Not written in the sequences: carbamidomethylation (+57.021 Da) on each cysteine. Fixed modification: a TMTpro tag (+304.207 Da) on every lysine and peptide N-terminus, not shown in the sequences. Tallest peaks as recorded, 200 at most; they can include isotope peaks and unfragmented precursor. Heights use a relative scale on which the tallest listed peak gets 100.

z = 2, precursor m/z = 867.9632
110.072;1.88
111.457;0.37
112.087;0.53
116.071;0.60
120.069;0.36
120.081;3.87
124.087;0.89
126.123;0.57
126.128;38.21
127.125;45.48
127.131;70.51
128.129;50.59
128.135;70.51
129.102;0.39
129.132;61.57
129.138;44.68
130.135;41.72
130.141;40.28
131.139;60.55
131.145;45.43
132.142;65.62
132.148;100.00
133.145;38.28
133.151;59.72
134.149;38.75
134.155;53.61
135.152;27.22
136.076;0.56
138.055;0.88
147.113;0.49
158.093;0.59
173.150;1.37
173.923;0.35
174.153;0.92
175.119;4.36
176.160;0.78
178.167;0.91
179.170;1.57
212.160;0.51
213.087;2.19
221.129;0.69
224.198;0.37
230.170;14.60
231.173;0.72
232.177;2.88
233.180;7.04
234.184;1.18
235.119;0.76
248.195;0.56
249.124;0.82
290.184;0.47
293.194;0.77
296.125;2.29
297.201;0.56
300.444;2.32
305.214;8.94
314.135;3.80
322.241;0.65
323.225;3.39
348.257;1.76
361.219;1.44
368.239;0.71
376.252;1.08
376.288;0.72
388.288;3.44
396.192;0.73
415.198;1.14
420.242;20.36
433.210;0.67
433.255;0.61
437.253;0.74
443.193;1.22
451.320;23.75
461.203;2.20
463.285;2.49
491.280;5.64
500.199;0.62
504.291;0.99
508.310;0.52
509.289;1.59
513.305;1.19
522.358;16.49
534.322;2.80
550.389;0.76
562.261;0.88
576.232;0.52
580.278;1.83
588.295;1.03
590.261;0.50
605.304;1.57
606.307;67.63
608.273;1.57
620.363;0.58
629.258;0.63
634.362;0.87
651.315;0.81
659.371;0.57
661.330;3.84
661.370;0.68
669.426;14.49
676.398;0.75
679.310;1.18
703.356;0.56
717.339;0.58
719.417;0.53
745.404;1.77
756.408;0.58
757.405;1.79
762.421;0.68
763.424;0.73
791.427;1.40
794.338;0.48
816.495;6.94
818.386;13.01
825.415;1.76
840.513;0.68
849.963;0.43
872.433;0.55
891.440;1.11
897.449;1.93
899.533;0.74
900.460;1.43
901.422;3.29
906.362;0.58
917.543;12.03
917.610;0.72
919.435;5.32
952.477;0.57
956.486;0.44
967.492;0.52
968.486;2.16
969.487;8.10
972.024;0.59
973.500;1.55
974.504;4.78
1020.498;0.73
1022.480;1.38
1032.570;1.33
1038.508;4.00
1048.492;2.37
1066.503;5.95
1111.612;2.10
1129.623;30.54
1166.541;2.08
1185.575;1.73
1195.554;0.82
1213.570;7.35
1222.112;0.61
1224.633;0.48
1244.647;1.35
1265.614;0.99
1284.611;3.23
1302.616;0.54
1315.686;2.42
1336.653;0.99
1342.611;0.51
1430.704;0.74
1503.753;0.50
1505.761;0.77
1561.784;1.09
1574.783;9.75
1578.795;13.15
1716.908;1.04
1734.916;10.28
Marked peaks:
451.320  y1 +K
522.358  y2 +A
669.426  y3 +F
816.495  y4 +F
917.543  y5 +T
1032.570  y6 +D
1129.623  y7 +P
1244.647  y8 +D
1315.686  y9 +A
420.242  b1 +D
491.280  b2 +A
606.307  b3 +D
703.356  b4 +P
818.386  b5 +D
919.435  b6 +T
1066.503  b7 +F
1213.570  b8 +F
1284.611  b9 +A
899.533  y5-18
1111.612  y7-18
588.295  b3-18
901.422  b6-18
1048.492  b7-18
1195.554  b8-18
463.285  a2
891.440  a6
1038.508  a7
1185.575  a8
1734.916  precursor
213.087  internal DP
221.129  internal TF-28
249.124  internal TF
296.125  internal PDT-18
314.135  internal PDT
396.192  internal TFF
461.203  internal PDTF
608.273  internal PDTFF
679.310  internal PDTFFA
120.081  immonium F
305.214  whole tag
126.123  reporter
126.128  reporter
127.125  reporter
127.131  reporter
128.129  reporter
128.135  reporter
129.132  reporter
129.138  reporter
130.135  reporter
130.141  reporter
131.139  reporter
131.145  reporter
132.142  reporter
132.148  reporter
133.145  reporter
133.151  reporter
134.149  reporter
134.155  reporter
135.152  reporter
Leading candidate: DADPDTFFAK
Certainty: confident, 99%
Calculated mass: 1733.9121 Da | Precursor error: -0.2 ppm | Explained intensity: 89% | Cleavages seen: 9 of 9 | Taxon: Homo sapiens | Observed mass: 1733.912 Da

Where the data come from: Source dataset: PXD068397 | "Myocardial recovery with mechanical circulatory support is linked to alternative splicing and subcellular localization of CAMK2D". Biological source: Homo sapiens. The digestion used trypsin. The mass spectrometer was Q Exactive HF-X. Processing: isotope clusters collapsed and converted to charge 1; other peaks left as measured.